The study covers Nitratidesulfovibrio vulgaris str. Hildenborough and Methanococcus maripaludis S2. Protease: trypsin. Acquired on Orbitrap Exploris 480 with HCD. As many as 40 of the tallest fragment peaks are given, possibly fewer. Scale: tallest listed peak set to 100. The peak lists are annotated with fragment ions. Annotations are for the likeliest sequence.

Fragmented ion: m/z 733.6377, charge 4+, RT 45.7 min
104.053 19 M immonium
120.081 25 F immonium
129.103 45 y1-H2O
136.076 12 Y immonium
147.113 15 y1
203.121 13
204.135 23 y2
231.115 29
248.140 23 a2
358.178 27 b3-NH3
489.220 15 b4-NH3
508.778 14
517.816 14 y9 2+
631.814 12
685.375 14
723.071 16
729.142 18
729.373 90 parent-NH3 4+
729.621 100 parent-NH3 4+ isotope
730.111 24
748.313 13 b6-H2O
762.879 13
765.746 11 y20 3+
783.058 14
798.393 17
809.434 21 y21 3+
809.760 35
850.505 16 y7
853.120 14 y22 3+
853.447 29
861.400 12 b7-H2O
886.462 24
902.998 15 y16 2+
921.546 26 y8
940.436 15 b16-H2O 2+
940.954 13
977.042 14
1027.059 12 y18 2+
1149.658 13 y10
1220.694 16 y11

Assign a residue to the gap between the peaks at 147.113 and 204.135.
A residue mass of 57.021, that of glycine (G), matches the observed gap of 57.022.

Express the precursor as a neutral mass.
The value is 2930.522 Da, the product of (m/z − 1.00728) and 4.

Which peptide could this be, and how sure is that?
QFVMMELTFKDNQVADLAEKLYIGK
Match probability: 0.99
Alternative assignments: none close

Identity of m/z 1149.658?
At m/z 1149.658 the ion is y10, which denotes the last 10 residues (DLAEKLYIGK), charge 1+.

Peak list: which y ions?
y1, y2, y7, y8, y9, y10, y11, y16, y18, y20, y21 and y22.

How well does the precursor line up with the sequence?
The deviation from the calculated m/z of 733.6303 is +10.1 ppm.